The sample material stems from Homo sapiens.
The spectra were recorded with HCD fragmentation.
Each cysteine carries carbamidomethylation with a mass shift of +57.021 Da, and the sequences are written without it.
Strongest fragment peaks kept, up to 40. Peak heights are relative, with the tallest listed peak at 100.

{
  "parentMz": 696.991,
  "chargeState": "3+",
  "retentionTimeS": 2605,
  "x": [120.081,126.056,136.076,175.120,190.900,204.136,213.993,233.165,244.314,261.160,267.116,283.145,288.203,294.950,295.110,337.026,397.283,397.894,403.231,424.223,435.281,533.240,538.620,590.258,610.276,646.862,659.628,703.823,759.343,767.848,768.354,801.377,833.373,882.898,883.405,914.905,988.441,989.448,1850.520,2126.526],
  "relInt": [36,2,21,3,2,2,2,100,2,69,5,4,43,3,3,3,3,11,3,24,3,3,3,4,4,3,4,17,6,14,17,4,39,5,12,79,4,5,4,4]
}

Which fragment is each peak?
233.165  a2
914.905  y14 2+
261.160  b2
288.203  y2
833.373  y13 2+
120.081  immonium F
424.223  b3
136.076  immonium Y
703.823  y11 2+
768.354  y12 2+ M+1
767.848  y12 2+
759.343  y12-NH3 2+
267.116  internal-YM-CO
988.441  y15 2+
801.377  y13-CH4SO 2+
610.276  y14 3+
590.258  y9 2+
175.120  y1
295.110  internal-YM
403.231  y3

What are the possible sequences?
LFYMQNIDQDM[Oxidation]RDDIR, probability 0.99